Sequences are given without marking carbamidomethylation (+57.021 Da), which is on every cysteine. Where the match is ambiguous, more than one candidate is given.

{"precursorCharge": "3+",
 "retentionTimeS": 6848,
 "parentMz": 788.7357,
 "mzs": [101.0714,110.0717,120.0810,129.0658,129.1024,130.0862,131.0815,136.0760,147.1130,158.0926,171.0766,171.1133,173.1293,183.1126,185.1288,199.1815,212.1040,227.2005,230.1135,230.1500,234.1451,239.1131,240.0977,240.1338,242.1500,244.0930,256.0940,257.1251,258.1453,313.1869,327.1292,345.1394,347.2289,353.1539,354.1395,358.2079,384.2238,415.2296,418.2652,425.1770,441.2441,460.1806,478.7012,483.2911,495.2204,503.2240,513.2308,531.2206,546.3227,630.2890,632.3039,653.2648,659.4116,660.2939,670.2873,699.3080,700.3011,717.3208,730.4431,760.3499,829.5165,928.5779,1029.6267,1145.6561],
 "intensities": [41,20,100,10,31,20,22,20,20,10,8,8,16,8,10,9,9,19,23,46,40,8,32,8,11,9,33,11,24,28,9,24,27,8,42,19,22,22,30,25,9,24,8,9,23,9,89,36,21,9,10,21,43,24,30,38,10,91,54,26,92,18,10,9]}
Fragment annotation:
ion	m/z
y(1)	147.1130
y(2)	234.1451
y(3)	347.2289
y(4)	418.2652
y(5)	546.3227
y(6)	659.4116
y(7)	730.4431
y(8)	829.5165
y(9)	928.5779
y(10)	1029.6267
b(2)	257.1251
b(7)	670.2873
y(1)-18	129.1024
y(1)-17	130.0862
b(2)-18	239.1131
b(2)-17	240.0977
b(3)-18	353.1539
b(3)-17	354.1395
b(4)-17	425.1770
b(7)-17	653.2648
a(1)	101.0714
int VA	171.1133
int AL	185.1288
int TQ-18	212.1040
int TQ	230.1135
int LQ	242.1500
int QD	244.0930
int ALQ	313.1869
int TQD-18	327.1292
int TQD	345.1394
int ALQA	384.2238
F immonium	120.0810
Shortlist:
1. QQNANGGFSSTQDTVVALQALSK - confident, 99%
Mods: none; Molecular formula: C99H162N30O37; Monoisotopic mass: 2363.1717 Da; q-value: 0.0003

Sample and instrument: The sample comes from Canis lupus familiaris. Conditions of this sample: material: serum; extract: SCX elution 100 mM NH4HCO3. The peptides come from proteins digested with trypsin. The experiment used Q Exactive as its mass spectrometer.